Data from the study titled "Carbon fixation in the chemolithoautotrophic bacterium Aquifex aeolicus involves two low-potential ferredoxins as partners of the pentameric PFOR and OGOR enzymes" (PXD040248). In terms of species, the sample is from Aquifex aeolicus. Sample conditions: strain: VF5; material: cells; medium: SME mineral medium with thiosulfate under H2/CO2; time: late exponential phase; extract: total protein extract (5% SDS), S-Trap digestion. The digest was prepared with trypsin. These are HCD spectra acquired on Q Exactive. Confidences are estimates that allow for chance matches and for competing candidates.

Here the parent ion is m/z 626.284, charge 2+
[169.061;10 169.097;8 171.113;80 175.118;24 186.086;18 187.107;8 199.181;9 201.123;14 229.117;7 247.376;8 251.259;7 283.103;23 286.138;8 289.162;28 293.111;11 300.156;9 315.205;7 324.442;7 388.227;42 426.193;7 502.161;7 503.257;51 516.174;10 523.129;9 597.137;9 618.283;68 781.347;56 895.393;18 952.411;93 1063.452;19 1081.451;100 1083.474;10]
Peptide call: AVEGNYDDVNR, confident, 99%
Chemical formula: C51H78N16O21 | Precursor neutral mass: 1250.553 Da | Peptide ends: one end was not made by the enzyme | Residues the ladder does not order: A1-V2
Peak identities: y9 (1081.451), y8 (952.411), b2 (171.113), y5 (618.283), y6 (781.347), y4 (503.257), y3 (388.227), y2 (289.162), y1 (175.118), y9-H2O (1063.452), y7 (895.393), internal VE-CO (201.123), b3 (300.156), internal VEG (286.138), internal VE (229.117)